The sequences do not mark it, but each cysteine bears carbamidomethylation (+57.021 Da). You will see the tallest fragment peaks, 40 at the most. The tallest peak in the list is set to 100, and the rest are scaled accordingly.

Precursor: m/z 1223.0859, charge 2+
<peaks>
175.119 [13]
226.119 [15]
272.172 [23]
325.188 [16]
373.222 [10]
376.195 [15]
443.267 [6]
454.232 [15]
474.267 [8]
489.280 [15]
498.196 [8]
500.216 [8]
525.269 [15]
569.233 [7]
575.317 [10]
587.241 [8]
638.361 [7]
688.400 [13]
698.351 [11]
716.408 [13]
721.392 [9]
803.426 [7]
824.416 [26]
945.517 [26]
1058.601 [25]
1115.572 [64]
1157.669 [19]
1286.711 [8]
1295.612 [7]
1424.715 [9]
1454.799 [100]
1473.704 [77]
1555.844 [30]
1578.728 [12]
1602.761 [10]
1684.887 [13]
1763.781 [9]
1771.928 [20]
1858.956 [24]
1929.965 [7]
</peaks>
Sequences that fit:
  SAADGGGASSETPAEVLTQNILSNR (90%)
Modifications: none
Formula: C99H165N31O41
Precursor error: -8.5 ppm
Protein match: PhoH-like protein (ybeZ2, A0ABY3Z6W7)
Protein's organism: Streptomyces rimosus
Measured neutral mass: 2444.157 Da
Annotated peaks:
1454.80	y13
1555.84	y14
945.52	y8
1058.60	y9
1858.96	y17
1771.93	y16
1157.67	y10
376.20	y3
489.28	y4
175.12	y1
716.41	y6
1684.89	y15
1286.71	y11
498.20	b7-H2O
587.24	b8
569.23	b8-H2O

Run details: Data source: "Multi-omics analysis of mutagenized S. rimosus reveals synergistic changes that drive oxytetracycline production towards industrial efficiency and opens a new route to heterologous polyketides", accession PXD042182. The material is from Streptomyces rimosus subsp. rimosus. Experimental condition: material: cells. Protease for the digest: trypsin. Instrument | Q Exactive HF. Processing: isotope clusters collapsed and converted to charge 1; other peaks left as measured.